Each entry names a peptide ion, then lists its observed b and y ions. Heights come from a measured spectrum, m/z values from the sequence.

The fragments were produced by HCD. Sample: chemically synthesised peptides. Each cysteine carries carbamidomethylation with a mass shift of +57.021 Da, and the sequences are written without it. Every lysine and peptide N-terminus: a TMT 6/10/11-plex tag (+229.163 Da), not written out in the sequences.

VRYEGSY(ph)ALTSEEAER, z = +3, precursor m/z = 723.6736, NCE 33
175.12	92	y1
243.17	29	b2(2+)
304.16	7	y2
324.71	11	b3(2+)
375.20	28	y3
389.23	100	b4(2+)
411.19	5	y7(2+)
417.74	44	b5(2+)
461.25	53	b6(2+)
485.34	5	b2
504.24	35	y4
582.77	41	b7(2+)
618.29	56	b8(2+)
633.28	20	y5
674.83	52	b9(2+)
720.32	61	y6
725.35	16	b10(2+)
821.36	70	y7
833.39	9	b12(2+)
897.91	12	b13(2+)
934.45	24	y8
997.95	17	b15(2+)
1005.48	13	y9
1335.55	6	y11
1392.57	14	y12

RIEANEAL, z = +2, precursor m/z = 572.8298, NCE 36
132.10	16	y1
203.14	10	y2
350.22	4	b4(2+)
386.27	4	b1
407.24	28	b5(2+)
471.76	100	b6(2+)
507.28	42	b7(2+)
628.40	6	b3
699.44	4	b4
813.48	14	b5
942.52	17	b6
1013.56	4	b7

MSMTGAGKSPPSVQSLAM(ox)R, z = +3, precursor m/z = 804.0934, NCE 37
175.12	50	y1
361.21	34	b1
393.19	3	y3
448.24	23	b2
551.29	13	y10(2+)
579.28	20	b3
593.31	3	y5
611.84	64	b8(2+)
655.35	100	b9(2+)
680.33	17	b4
703.88	3	b10(2+)
721.37	3	y6
737.35	19	b5
773.43	7	y12(2+)
795.92	30	b12(2+)
808.39	17	b6
845.46	31	b13(2+)
865.41	11	b7
909.49	30	b14(2+)
953.00	33	b15(2+)
1004.52	6	y9
1009.54	14	b16(2+)
1025.53	4	y18(2+)
1045.06	16	b17(2+)
1101.57	13	y10
1118.58	9	b18(2+)
1188.60	4	y11
1222.67	9	b8
1309.70	9	b9

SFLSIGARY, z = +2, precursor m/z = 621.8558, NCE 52
182.08	4	y1
317.20	71	b1
338.18	4	y2
464.27	100	b2
466.24	5	y4
577.35	74	b3
579.32	4	y5
664.39	71	b4
666.36	5	y6
777.47	5	b5
834.49	8	b6
926.51	4	y8

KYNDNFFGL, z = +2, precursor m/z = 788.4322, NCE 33
132.10	2	y1
189.12	3	y2
336.19	4	y3
490.28	61	b4(2+)
547.31	56	b5(2+)
587.43	5	b1
620.84	100	b6(2+)
694.37	66	b7(2+)
722.88	36	b8(2+)
864.53	2	b3
979.56	5	b4
1093.60	8	b5
1240.67	5	b6

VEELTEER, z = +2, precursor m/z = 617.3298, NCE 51
175.12	100	y1
304.16	26	y2
329.24	31	b1
433.20	5	y3
458.28	56	b2
534.25	4	y4
587.32	67	b3
647.34	5	y5
700.41	11	b4
776.38	3	y6
801.46	2	b5
905.42	1	y7

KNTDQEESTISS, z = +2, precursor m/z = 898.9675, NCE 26
193.08	3	y2
306.17	2	y3
407.21	1	y4
587.43	2	b1
587.83	7	b6(2+)
623.29	1	y6
652.35	22	b7(2+)
695.86	21	b8(2+)
746.39	86	b9(2+)
802.93	100	b10(2+)
846.45	60	b11(2+)
880.39	3	y8
917.55	11	b4
1045.60	1	b5
1174.65	3	b6
1303.69	3	b7
1390.72	2	b8

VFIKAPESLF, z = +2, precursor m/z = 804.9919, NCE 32
166.09	2	y1
279.17	2	y2
329.24	42	b1
476.31	26	b2
509.35	50	b5(2+)
557.87	3	b6(2+)
589.39	21	b3
592.30	16	y5
622.39	81	b7(2+)
663.33	8	y6
665.91	100	b8(2+)
722.45	96	b9(2+)
946.65	20	b4
1017.69	23	b5
1020.59	31	y7
1133.68	18	y8
1243.78	2	b7
1280.75	51	y9
1330.81	2	b8

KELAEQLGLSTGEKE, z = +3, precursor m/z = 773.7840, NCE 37
148.06	2	y1
294.22	2	b1(2+)
358.74	28	b2(2+)
415.28	21	b3(2+)
450.80	24	b4(2+)
505.32	22	y2
515.32	61	b5(2+)
579.35	100	b6(2+)
587.43	6	b1
634.36	7	y3
635.89	23	b7(2+)
664.40	52	b8(2+)
691.38	26	y4
716.47	7	b2
720.94	6	b9(2+)
792.43	18	y5
829.55	6	b3
879.46	29	y6
900.59	7	b4
992.55	5	y7
1029.63	11	b5
1049.57	21	y8
1157.69	7	b6
1162.65	6	y9
1270.78	2	b7
1327.80	2	b8

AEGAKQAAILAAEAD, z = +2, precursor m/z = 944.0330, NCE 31
134.04	2	y1
205.08	3	y2
301.21	4	b1
334.12	2	y3
405.16	1	y4
430.25	6	b2
476.20	2	y5
487.27	1	b3
557.83	12	b7(2+)
589.28	2	y6
593.35	48	b8(2+)
649.90	78	b9(2+)
706.44	89	b10(2+)
741.96	100	b11(2+)
777.47	62	b12(2+)
842.00	81	b13(2+)
877.51	30	b14(2+)
915.57	2	b5
1043.62	2	b6
1114.66	3	b7
1185.70	5	b8
1298.78	5	b9
1411.87	3	b10
1457.82	1	y13
1482.90	1	b11

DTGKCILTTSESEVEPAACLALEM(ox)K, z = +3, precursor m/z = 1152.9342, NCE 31
345.20	7	b1
376.28	11	y1
446.24	2	b2
523.31	5	y2
567.32	4	b6(2+)
623.87	12	b7(2+)
652.35	15	y3
674.39	7	b8(2+)
674.86	19	y10(2+)
724.91	10	b9(2+)
739.38	3	y11(2+)
765.44	12	y4
768.43	5	b10(2+)
832.95	22	b11(2+)
836.47	14	y5
876.47	11	b12(2+)
940.99	49	b13(2+)
949.56	6	y6
990.52	45	b14(2+)
1055.04	100	b15(2+)
1103.57	9	b16(2+)
1109.59	12	y7
1139.09	7	b17(2+)
1174.61	5	b18(2+)
1180.63	7	y8
1246.72	4	b7
1251.66	3	y9
1254.62	6	b19(2+)
1346.68	4	b21(2+)
1348.72	43	y10
1403.22	3	b22(2+)
1477.76	10	y11
1576.83	3	y12